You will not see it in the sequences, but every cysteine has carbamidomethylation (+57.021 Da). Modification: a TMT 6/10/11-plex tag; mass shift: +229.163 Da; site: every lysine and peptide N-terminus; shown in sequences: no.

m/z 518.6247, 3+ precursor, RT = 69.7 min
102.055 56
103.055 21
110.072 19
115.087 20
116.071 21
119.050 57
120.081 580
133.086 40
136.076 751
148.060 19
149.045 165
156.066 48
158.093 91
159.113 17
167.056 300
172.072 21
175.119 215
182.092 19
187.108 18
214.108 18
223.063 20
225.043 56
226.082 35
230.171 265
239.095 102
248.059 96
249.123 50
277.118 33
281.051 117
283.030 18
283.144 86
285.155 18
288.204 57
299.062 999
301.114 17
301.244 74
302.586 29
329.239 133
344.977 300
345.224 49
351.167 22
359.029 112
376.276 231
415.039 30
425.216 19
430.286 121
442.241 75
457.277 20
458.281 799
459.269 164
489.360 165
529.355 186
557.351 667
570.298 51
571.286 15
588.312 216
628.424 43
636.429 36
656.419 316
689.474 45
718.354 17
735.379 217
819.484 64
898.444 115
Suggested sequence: VEVVYFENGLR
Probability correct: 0.99
Calculated mass: 1552.8452 Da | Mass error: +4.5 ppm | Bonds covered: 10 of 10 | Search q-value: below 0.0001 | Protein: Obscurin (Obscn, A2AAJ9) | Location: 5332-5342 | Observed mass: 1552.852 Da | Residues the ladder does not order: none
Fragment assignments: E immonium = 102.06; F immonium = 120.08; Y immonium = 136.08; y(1)-NH3 = 158.09; int NG = 172.07; y(1) = 175.12; intact tag = 230.17; int FE-CO = 249.12; int FE = 277.12; int NGL = 285.16; y(2) = 288.20; int ENG = 301.11; a(1) = 301.24; b(1) = 329.24; y(3) = 345.22; a(2) = 430.29; y(4)-NH3 = 442.24; b(2) = 458.28; y(4) = 459.27; a(3) = 529.36; b(3) = 557.35; y(5)-H2O = 570.30; y(5)-NH3 = 571.29; y(5) = 588.31; a(4) = 628.42; b(4) = 656.42; y(6)-NH3 = 718.35; y(6) = 735.38; b(5) = 819.48; y(7) = 898.44

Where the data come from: Species of origin: Mus musculus. The proteins had been digested by trypsin. The mass spectrometer used for acquisition was Q Exactive HF.